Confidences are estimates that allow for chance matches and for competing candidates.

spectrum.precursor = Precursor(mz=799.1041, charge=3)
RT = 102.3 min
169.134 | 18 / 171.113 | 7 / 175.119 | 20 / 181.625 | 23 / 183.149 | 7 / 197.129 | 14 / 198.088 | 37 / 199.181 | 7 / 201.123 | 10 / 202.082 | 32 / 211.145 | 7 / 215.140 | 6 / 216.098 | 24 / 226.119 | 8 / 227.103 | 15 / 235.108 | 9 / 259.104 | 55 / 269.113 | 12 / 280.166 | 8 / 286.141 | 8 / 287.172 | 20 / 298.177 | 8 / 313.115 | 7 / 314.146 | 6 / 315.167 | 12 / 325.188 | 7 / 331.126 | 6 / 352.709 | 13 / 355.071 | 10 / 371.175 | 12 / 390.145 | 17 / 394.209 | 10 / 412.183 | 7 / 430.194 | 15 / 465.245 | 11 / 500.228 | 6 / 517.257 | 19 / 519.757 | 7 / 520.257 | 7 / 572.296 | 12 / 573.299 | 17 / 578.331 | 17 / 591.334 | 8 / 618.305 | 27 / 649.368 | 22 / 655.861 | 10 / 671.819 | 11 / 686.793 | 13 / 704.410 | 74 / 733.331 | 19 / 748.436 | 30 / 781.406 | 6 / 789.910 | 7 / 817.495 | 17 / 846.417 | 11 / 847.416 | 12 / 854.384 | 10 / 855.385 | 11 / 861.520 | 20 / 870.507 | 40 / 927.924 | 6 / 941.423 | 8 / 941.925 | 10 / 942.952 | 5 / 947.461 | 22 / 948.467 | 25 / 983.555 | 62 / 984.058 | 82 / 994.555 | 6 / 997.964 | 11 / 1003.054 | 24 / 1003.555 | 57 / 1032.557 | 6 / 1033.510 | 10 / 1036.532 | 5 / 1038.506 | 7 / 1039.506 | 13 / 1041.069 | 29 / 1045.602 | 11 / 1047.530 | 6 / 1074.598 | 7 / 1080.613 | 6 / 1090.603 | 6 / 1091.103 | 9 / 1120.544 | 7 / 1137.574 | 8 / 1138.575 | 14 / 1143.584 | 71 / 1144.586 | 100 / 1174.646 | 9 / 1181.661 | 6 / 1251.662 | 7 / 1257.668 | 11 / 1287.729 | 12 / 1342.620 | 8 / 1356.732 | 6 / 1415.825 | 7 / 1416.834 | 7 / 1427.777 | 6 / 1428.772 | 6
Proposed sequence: GSAVDPEPQVKLEDILPLAFTR (0.99)
Formula: C108H175N27O34; Calculated monoisotopic mass: 2394.2795 Da; Precursor error: +4.6 ppm; Intensity explained: 33%; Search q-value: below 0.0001; Protein: Heterochromatin protein 1-binding protein 3 (Hp1bp3, G3I486); Neutral mass: 2394.290 Da; Order not shown by the fragments: G1-A3, P6-E7, P8-V10, D14-I15, P17-T21
Ions assigned: 984.058: y17^2 M+1, 704.410: y6, 983.555: y17^2, 870.507: y15^2, 198.088: b3-18, 1041.069: y18^2, 216.098: b3, 175.119: y1, 287.172: a4, 817.495: y7, 430.194: b5, 352.709: y6^2, 315.167: b4, 1287.729: y11, 1045.602: y9, 1091.103: y19^2 M+1, 1174.646: y10, 286.141: int(AVD), 1416.834: y12 M+1, 325.188: int(PQV), 412.183: b5-18, 1415.825: y12, 789.910: b15^2, 1032.557: y18-17^2, 1090.603: y19^2
Likely also present: NSGMPPGAAAIAVLPVTLDTPMNR, 3+, precursor 798.42. Ions: 202.082: b2, 259.104: b3, 390.145: b4, 517.257: y4, 618.305: y5, 733.331: y6, 846.417: y7, 854.384: b10, 947.461: y8, 1038.506: b12, 1137.574: b13, 1143.584: y10

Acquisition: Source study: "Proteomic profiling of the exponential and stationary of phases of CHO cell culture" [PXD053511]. The sample material stems from Cricetulus griseus. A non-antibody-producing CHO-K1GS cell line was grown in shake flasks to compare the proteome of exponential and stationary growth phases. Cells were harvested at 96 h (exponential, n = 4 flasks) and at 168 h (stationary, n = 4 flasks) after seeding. Experimental condition: strain: CHO-K1GS (non-antibody producing); material: cell pellet; medium: CD FortiCHO with 4 mM L-glutamine; treatment: cycloheximide before harvest; dose: 100 µg/ml for 5 min; time: 96 h (exponential phase). The protease here was trypsin. Instrument used: Orbitrap Eclipse. Fragmentation used: HCD.